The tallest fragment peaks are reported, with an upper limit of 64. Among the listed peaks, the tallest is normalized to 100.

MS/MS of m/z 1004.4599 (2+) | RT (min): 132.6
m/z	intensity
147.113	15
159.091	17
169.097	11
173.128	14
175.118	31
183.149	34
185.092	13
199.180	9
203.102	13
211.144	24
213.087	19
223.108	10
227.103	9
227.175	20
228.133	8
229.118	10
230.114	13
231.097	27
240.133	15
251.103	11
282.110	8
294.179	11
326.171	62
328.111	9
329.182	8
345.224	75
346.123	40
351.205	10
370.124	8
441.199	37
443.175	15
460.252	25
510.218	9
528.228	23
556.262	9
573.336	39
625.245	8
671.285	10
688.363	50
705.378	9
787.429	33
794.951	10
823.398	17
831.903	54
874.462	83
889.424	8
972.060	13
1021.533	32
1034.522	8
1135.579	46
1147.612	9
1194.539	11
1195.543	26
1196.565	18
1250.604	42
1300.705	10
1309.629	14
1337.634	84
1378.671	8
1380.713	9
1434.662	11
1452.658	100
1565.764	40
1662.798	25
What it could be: {"TEDPLDSDNFSVDLN[Deamidated]GLR": "near certain"}
Elemental formula: C84H130N22O35
Bond coverage: 15 of 17
Fragment ions: y_13 = 1452.658 | y_12 = 1337.634 | y_8 = 874.462 | y_3 = 345.224 | internal DPL = 326.171 | y_15 2+ = 831.903 | y_6 = 688.363 | y_10 = 1135.579 | y_11 = 1250.604 | b_3 = 346.123 | y_14 = 1565.764 | y_5 = 573.336 | internal DPLD = 441.199 | internal PL-CO = 183.149 | y_7 = 787.429 | y_9 = 1021.533 | y_1 = 175.118 | b_2 = 231.097 | y_4 = 460.252 | y_15 = 1662.798 | internal PL = 211.144 | internal PLDSD = 528.228 | b_2-H2O = 213.087 | y_15-NH3 2+ = 823.398 | b_4 = 443.175 | a_2 = 203.102 | y_13-H2O = 1434.662 | b_6 = 671.285 | internal LD = 229.118 | b_3-H2O = 328.111 | b_5 = 556.262 | y_16 2+ = 889.424

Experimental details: Origin (species): Arabidopsis thaliana. Recorded for this sample: material: seedlings; time: 8 days growth, 6 h biotin labelling; medium: liquid medium; extract: streptavidin-purified biotinylated proteins, on-bead trypsin digest. Enzymatic digestion was performed using trypsin. Measurements were performed with Q Exactive Plus as the instrument.